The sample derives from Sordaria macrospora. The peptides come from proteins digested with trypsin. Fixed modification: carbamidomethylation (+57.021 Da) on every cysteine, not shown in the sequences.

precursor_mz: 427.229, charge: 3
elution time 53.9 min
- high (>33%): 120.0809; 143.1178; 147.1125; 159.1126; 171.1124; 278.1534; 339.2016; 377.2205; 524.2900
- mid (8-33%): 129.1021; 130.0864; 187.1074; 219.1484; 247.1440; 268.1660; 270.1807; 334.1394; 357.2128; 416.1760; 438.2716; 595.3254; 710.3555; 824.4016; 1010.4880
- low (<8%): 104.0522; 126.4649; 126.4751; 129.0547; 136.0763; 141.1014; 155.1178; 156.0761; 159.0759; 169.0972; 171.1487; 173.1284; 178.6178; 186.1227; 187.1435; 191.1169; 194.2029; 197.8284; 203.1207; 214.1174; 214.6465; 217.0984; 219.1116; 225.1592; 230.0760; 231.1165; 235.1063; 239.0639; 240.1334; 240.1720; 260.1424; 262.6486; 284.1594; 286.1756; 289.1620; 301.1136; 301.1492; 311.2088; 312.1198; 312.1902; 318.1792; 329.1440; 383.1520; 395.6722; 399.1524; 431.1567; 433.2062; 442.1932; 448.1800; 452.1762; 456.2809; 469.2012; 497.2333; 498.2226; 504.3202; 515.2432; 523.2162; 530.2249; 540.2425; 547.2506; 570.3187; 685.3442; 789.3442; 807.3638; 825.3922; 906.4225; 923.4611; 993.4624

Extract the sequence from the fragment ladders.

The precursor ion at m/z 427.229 carries charge 3+, so its neutral mass is 1278.665 Da.

Series: y; read from: C-terminus; start: water plus a proton (19.018):
y1 147.1125: +128.0947 = K
y2 278.1534: +131.0409 = M
y3 377.2205: +99.0671 = V
y4 524.2900: +147.0695 = F
y5 595.3254: +71.0354 = A
y6 710.3555: +115.0301 = D
y7 824.4016: +114.0461 = N
y8 923.4611: +99.0595 = V
y9 1010.4880: +87.0269 = S
Delta mass, final y ion to intact peptide (MH+): 269.18 = a gap that could be L/I + R

Stepping through the b ions from the N-terminus, beginning from a proton (1.007):
b2 171.1124: +170.1051 = a gap that could be A + V, or G + L/I
b3 270.1807: +99.0683 = V
b4 357.2128: +87.0321 = S
b5 456.2809: +99.0681 = V
b6 570.3187: +114.0378 = N
b7 685.3442: +115.0255 = D

What the steps support is {170.1051}VSVNDAFVMK; they leave the rest open.

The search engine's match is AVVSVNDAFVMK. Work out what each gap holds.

170.1051 Da is AV, whose residues add up to 170.106.
The peptide's calculated mass is 1278.664 Da.

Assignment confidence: confident, 99%
Ions assigned: {"a2": 143.1178, "y2": 278.1534, "Imm-F": 120.0809, "y4": 524.2900, "b2": 171.1124, "y1": 147.1125, "b4-H2O": 339.2016, "y3": 377.2205, "VS-CO internal": 159.1126, "VS internal": 187.1074, "y1-H2O": 129.1021, "y5": 595.3254, "y6": 710.3555, "FV internal": 247.1440, "y7": 824.4016, "FV-CO internal": 219.1484, "y1-NH3": 130.0864, "b4": 357.2128, "b3": 270.1807, "b5-H2O": 438.2716, "y9": 1010.4880, "SVND internal": 416.1760, "DAF internal": 334.1394, "VVS-H2O internal": 268.1660, "VM-CO internal": 203.1207, "y2-H2O": 260.1424, "y7-NH3": 807.3638, "NDA internal": 301.1136, "Imm-M": 104.0522, "ND internal": 230.0760, "AFV internal": 318.1792, "NDAF internal": 448.1800, "b7": 685.3442, "VND internal": 329.1440, "DAFV internal": 433.2062, "y8": 923.4611, "AF internal": 219.1116, "y4++": 262.6486, "b6": 570.3187, "VS-H2O internal": 169.0972, "y9-NH3": 993.4624, "VN internal": 214.1174, "SVN internal": 301.1492, "b5": 456.2809, "VN-CO internal": 186.1227, "y9-NH3++": 497.2333, "AF-CO internal": 191.1169, "VM internal": 231.1165, "VVS internal": 286.1756}